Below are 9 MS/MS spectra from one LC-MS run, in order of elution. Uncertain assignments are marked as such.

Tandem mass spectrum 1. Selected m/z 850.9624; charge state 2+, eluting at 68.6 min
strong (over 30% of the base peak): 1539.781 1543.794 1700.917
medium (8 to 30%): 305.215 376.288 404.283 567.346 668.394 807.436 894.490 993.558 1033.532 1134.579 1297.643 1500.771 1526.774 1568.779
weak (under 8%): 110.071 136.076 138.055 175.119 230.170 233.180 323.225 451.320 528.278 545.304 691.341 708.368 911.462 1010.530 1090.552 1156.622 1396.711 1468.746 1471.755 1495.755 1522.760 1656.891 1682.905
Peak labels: 175.119 -> y1; 545.304 -> y5; 708.368 -> y6; 807.436 -> y7; 1033.532 -> y9; 1134.579 -> y10; 1297.643 -> y11; 404.283 -> b1; 567.346 -> b2; 668.394 -> b3; 894.490 -> b5; 993.558 -> b6; 1156.622 -> b7; 528.278 -> y5-NH3; 691.341 -> y6-NH3; 376.288 -> a1; 1700.917 -> precursor; 136.076 -> Imm-Y; 305.215 -> cleaved tag
Ranked matches:
1) [TMTpro]-VYTPEVYPTATR 99%
PTMs: a TMTpro tag on the N-terminus; Elemental formula: C72[13C]7H122N16[15N]2O23; Backbone bonds with an ion: 7 of 11; Stretches of unproven order: P4-E5, P8-T11

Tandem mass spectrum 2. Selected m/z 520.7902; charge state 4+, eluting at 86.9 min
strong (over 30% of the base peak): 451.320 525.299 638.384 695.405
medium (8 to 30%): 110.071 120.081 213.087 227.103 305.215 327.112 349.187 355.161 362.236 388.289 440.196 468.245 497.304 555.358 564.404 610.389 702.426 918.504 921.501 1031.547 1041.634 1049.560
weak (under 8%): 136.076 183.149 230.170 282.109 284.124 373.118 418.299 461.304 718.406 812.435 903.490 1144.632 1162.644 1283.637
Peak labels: -
Ranked matches: unidentified

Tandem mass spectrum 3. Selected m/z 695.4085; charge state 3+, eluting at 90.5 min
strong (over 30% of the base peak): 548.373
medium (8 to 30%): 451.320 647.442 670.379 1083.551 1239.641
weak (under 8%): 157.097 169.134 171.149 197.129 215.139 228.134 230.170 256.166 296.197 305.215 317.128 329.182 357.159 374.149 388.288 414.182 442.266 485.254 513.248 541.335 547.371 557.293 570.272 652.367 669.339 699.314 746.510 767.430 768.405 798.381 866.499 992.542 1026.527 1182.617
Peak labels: 451.320 -> y1; 548.373 -> y2; 647.442 -> y3; 746.510 -> y4; 215.139 -> b2; 442.266 -> b4; 541.335 -> b5; 670.379 -> b6; 767.430 -> b7; 866.499 -> b8; 1026.527 -> b9; 1083.551 -> b10; 1182.617 -> b11; 1239.641 -> b12; 197.129 -> b2-H2O; 296.197 -> b3-H2O; 652.367 -> b6-H2O; 157.097 -> internal GV; 228.134 -> internal VQ; 256.166 -> internal VGV; 317.128 -> internal VC[Carbamidomethyl]G; 329.182 -> internal TVQ; 357.159 -> internal PVC[Carbamidomethyl]; 374.149 -> internal C[Carbamidomethyl]GVG; 414.182 -> internal PVC[Carbamidomethyl]G; 513.248 -> internal PVC[Carbamidomethyl]GV; 570.272 -> internal PVC[Carbamidomethyl]GVG; 305.215 -> cleaved tag
Ranked matches:
1) ITVQVEPVC[Carbamidomethyl]GVGVVVPK[TMTpro] 99%
PTMs: carbamidomethylation on C9 and a TMTpro tag on K17; Elemental formula: C88[13C]7H163N21[15N]2O26S; Backbone bonds with an ion: 14 of 16; Stretches of unproven order: I1-T2, V3-Q4

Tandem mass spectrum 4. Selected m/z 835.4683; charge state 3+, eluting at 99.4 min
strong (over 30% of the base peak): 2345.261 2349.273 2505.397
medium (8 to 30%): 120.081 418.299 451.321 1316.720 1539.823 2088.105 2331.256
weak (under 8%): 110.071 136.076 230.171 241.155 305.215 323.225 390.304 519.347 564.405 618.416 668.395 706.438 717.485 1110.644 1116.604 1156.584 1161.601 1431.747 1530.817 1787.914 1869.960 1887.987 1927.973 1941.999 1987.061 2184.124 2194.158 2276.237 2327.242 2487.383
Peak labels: 451.321 -> y1; 564.405 -> y2; 1116.604 -> y7; 1316.720 -> y9; 1431.747 -> y10; 1530.817 -> y11; 1787.914 -> y13; 418.299 -> b1; 519.347 -> b2; 618.416 -> b3; 717.485 -> b4; 1539.823 -> b11; 1869.960 -> b14; 390.304 -> a1; 305.215 -> cleaved tag
Ranked matches:
1) [TMTpro]-ITVVQEVDTVEIC[Carbamidomethyl]GALK[TMTpro] and a sodium ion in place of a proton (+21.982 Da), position not fixed by the fragments 90%

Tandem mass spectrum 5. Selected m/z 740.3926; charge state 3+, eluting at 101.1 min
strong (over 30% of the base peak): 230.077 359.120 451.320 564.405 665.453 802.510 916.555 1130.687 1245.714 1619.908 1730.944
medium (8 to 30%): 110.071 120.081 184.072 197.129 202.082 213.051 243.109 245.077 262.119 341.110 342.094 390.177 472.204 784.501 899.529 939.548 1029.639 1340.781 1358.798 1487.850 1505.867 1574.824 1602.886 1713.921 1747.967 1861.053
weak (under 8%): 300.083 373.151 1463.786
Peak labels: 451.320 -> y1; 564.405 -> y2; 665.453 -> y3; 802.510 -> y4; 916.555 -> y5; 1029.639 -> y6; 1130.687 -> y7; 1245.714 -> y8; 1358.798 -> y9; 1505.867 -> y10; 1619.908 -> y11; 1747.967 -> y12; 1861.053 -> y13; 230.077 -> b2; 359.120 -> b3; 472.204 -> b4; 784.501 -> y4-H2O; 899.529 -> y5-NH3; 1340.781 -> y9-H2O; 1487.850 -> y10-H2O; 1602.886 -> y11-NH3; 1730.944 -> y12-NH3; 213.051 -> b2-NH3; 341.110 -> b3-H2O; 342.094 -> b3-NH3; 202.082 -> a2; 243.109 -> internal QN; 245.077 -> internal DE; 262.119 -> internal NF; 390.177 -> internal QNF; 110.071 -> Imm-H; 120.081 -> Imm-F
Ranked matches:
1) NDEIQNFIDTLNHTLK[TMTpro] 99%
PTMs: a TMTpro tag on K16; Elemental formula: C91[13C]7H156N24[15N]2O32; Backbone bonds with an ion: 14 of 15; Stretches of unproven order: N1-D2

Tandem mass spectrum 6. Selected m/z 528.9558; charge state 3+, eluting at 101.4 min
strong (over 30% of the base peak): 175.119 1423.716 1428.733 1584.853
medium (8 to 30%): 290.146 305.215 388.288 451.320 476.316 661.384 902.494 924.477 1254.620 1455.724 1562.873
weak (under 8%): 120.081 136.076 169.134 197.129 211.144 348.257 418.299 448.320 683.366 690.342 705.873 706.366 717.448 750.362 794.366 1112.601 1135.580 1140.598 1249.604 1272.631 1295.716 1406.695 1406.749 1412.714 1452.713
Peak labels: 175.119 -> y1; 290.146 -> y2; 690.342 -> y6; 902.494 -> y8; 418.299 -> b1; 683.366 -> b3; 1295.716 -> b9; 1584.853 -> precursor; 305.215 -> cleaved tag
Ranked matches:
1) [TMTpro]-LQDIVSALEDR with a sodium ion in place of a proton (+21.982 Da); the site is not settled 90%

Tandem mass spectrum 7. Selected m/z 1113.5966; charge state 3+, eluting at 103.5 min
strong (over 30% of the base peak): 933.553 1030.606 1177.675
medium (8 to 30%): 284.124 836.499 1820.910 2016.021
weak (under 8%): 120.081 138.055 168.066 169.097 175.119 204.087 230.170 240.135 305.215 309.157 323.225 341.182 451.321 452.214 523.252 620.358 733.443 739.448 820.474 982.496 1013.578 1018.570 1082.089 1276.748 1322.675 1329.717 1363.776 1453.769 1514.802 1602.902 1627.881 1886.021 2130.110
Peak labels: 175.119 -> y1; 739.448 -> y7; 836.499 -> y8; 933.553 -> y9; 1030.606 -> y10; 1177.675 -> y11; 1276.748 -> y12; 1363.776 -> y13; 1602.902 -> y16; 1886.021 -> y19; 1453.769 -> b17; 1013.578 -> y10-NH3; 341.182 -> b4-H2O; 982.496 -> b12-H2O; 1322.675 -> b16-H2O; 169.097 -> internal PA; 240.135 -> internal PAA; 284.124 -> internal PGE; 452.214 -> internal PGEPA; 523.252 -> internal PGEPAA; 120.081 -> Imm-F
Ranked matches:
1) SLSALQGAGGSAGPSVLPGEPAASVFPPPPGPLLSR 90%
PTMs: none; Elemental formula: C150H240N40O46; Backbone bonds with an ion: 10 of 35; Stretches of unproven order: S1-L17, P18-E20, P21-A23, P30-S35

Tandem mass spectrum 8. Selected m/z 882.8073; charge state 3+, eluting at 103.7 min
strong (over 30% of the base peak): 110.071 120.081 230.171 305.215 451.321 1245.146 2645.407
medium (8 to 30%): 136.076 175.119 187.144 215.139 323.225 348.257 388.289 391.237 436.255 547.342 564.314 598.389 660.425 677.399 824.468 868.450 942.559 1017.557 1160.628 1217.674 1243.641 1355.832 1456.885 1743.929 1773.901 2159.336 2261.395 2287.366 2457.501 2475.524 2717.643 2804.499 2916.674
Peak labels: 451.321 -> y1; 1160.628 -> y6; 305.215 -> cleaved tag
Ranked matches:
1) [TMTpro]-TLGTAAAGPELAELQEMWK[TMTpro], carrying a sodium ion in place of a proton (+21.982 Da) at an undetermined site 40%
2) [TMTpro]-GGGASLSGRMRGDATPPLSIAQSR 20%
The fragments do not clearly separate these candidates.

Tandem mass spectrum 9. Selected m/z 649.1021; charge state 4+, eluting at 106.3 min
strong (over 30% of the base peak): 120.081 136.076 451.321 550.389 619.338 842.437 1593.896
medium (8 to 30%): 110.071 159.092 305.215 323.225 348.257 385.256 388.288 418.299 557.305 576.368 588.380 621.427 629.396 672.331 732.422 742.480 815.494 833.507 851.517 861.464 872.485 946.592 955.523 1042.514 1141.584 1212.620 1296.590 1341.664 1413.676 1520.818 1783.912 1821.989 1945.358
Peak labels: 385.256 -> y3; 557.305 -> y5; 672.331 -> y6; 842.437 -> y8; 955.523 -> y9; 576.368 -> b3; 833.507 -> b6; 946.592 -> b7; 815.494 -> b6-H2O; 136.076 -> Imm-Y; 305.215 -> cleaved tag
Ranked matches:
1) [TMTpro]-TLGLGSLYGENDLLGLDGDPLR picked at isotope +1 90%
PTMs: a TMTpro tag on the N-terminus; Elemental formula: C108[13C]7H187N27[15N]2O38; Backbone bonds with an ion: 8 of 21; Stretches of unproven order: T1-G3, L4-S6, Y8-L13, G15-L16, G18-D19, P20-R22

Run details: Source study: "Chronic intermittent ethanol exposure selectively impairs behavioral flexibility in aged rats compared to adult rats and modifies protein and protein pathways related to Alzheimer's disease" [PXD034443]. Material from Rattus norvegicus was analysed. Conditions of this sample: material: hippocampus; time: young adult (8 weeks old at start); tmt mix: ethanol gavage and water gavage rats; fraction: 2. Cleavage enzyme: trypsin. MS used: Q Exactive HF.